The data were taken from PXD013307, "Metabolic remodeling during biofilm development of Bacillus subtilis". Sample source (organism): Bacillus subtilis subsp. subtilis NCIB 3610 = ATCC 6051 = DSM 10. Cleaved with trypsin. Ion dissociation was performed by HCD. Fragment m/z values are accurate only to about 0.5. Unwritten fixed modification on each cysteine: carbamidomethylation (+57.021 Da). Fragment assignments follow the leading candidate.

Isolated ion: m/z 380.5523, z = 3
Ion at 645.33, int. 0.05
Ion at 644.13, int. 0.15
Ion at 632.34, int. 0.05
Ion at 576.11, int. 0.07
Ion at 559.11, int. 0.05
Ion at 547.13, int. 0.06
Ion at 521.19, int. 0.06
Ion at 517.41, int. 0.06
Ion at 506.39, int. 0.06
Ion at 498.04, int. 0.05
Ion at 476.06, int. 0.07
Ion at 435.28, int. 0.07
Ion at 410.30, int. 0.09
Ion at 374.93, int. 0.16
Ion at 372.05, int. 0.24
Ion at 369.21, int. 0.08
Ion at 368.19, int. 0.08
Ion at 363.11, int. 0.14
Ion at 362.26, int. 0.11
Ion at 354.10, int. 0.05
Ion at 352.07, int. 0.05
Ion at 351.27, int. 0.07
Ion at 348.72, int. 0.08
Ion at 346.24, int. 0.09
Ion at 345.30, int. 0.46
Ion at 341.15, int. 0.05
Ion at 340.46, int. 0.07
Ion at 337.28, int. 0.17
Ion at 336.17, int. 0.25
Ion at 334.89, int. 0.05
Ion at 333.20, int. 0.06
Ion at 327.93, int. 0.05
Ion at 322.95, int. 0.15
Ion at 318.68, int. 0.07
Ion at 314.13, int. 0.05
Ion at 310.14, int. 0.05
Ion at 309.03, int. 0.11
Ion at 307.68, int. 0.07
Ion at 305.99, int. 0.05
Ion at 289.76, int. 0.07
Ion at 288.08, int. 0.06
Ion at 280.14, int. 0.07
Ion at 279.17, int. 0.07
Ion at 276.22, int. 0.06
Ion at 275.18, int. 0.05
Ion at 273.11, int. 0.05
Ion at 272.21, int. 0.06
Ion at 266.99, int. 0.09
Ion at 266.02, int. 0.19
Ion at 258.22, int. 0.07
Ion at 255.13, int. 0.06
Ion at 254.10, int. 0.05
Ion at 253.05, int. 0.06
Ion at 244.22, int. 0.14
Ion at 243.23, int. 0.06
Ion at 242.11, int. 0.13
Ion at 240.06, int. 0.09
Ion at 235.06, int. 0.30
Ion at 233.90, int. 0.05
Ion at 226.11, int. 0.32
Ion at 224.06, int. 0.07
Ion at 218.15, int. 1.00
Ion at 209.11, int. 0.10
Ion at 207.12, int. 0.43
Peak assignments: 276.22 -> y2, 322.95 -> y6 2+, 368.19 -> b4 or b8 2+, 374.93 -> precursor-H2O 3+, 644.13 -> y6, 645.33 -> y6 iso1
Interpretation: KAAPKPAAEEK [98%]
Mass error: +0.4 ppm | Explained intensity: 9% | Backbone bonds with an ion: 2 of 10 | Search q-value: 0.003 | Source protein: Uncharacterized ABC transporter ATP-binding protein YfmR (yfmR, O06476) | Measured neutral mass: 1138.635 Da